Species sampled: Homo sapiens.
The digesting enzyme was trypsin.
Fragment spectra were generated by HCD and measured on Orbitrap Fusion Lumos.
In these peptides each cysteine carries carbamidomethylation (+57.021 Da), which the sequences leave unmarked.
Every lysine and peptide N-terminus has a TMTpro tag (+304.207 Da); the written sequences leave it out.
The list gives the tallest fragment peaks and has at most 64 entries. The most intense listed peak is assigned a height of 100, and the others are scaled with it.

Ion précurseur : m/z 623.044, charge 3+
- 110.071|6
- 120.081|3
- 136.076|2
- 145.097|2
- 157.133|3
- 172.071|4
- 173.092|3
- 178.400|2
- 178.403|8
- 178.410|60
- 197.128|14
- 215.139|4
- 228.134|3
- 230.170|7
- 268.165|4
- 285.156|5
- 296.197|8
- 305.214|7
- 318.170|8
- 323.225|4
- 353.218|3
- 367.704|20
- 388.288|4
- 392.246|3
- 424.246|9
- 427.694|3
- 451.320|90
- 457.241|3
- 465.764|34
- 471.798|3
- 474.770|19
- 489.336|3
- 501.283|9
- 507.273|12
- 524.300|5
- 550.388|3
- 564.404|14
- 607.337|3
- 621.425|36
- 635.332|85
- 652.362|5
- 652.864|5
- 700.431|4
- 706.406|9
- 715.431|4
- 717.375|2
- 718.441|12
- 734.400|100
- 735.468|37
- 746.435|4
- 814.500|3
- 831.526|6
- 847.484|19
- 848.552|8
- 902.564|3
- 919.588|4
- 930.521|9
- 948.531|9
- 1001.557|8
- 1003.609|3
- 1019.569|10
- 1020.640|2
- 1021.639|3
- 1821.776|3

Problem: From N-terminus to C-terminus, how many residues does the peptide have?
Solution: 12 amino acid residues.

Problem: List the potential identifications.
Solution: SDQVITAINGIK
Conf.: 0.99

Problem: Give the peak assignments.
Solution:
145.097	TA-CO internal
172.071	NG internal
173.092	TA internal
197.128	IT-H2O internal
215.139	IT internal
228.134	QV internal
285.156	ING internal
305.214	cleaved tag
392.246	b1
451.320	y1
507.273	b2
564.404	y2
607.337	a3
621.425	y3
635.332	b3
706.406	a4
717.375	b4-NH3
718.441	y4-NH3
734.400	b4
735.468	y4
831.526	y5-NH3
847.484	b5
848.552	y5
902.564	y6-NH3
919.588	y6
930.521	b6-H2O
948.531	b6
1001.557	b7-H2O
1003.609	y7-NH3
1019.569	b7
1020.640	y7
1021.639	y7 13C

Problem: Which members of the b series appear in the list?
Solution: b1, b2, b3, b4, b5, b6 and b7.

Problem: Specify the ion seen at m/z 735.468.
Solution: The signal at m/z 735.468 is annotated y4: the last 4 residues (NGIK), charge 1+.

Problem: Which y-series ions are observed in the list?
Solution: y1, y2, y3, y4, y5, y6 and y7.

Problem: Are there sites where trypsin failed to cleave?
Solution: No site was missed.